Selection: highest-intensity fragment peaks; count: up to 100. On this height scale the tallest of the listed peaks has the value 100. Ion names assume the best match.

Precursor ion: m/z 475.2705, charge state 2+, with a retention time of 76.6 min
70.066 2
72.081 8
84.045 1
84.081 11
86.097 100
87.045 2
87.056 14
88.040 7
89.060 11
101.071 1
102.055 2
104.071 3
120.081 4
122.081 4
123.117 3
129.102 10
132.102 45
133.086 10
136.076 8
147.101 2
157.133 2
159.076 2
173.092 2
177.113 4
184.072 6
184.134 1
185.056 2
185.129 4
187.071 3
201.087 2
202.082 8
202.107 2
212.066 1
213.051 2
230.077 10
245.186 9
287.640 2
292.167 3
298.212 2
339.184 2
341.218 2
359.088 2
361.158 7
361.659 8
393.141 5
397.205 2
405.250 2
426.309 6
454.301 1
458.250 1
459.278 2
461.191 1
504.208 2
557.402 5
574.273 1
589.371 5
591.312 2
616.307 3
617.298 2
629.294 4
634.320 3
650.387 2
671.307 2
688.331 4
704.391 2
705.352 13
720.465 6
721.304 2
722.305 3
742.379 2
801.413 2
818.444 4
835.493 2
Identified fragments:
- 84.081: imm. K-NH3
- 86.097: imm. L/I
- 87.056: a1
- 88.040: imm. D
- 132.102: y1
- 136.076: imm. Y
- 157.133: int. IA-CO
- 185.129: int. IA
- 202.082: a2
- 212.066: b2-H2O
- 213.051: b2-NH3
- 230.077: b2
- 245.186: y2
- 292.167: int. YK
- 298.212: y3-H2O
- 393.141: b3
- 405.250: int. YKI
- 426.309: int. KIAL
- 504.208: b4-NH3
- 557.402: y5
- 616.307: b5-H2O
- 617.298: b5-NH3
- 634.320: b5
- 688.331: b6-NH3
- 705.352: b6
- 720.465: y6
- 801.413: b7-NH3
- 818.444: b7
- 835.493: y7
Rank 1: NDYKIALL, high, 99%
PTMs: none
Molecular formula: C44H72N10O13
Theoretical neutral mass: 948.5280 Da
Precursor error: -1.7 ppm
Backbone bonds with an ion: 6 of 7
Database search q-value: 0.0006
Source protein: Mediator of RNA polymerase II transcription subunit 23 (MED23, Q9ULK4)
Protein positions: 470-477
Measured neutral mass: 948.526 Da
Order taken from the database: K4-I5

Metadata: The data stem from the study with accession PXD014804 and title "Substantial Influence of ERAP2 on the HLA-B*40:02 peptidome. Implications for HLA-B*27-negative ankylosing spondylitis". Species sampled: Homo sapiens. Recorded for this sample: strain: HMy2.C1R transfected with HLA-B*40:02; material: B lymphoblastoid cells; extract: HLA class I-bound peptides (W6/32 immunoaffinity, acid elution). Proteolytic digestion was not part of the sample preparation. Measured on Q Exactive (HCD).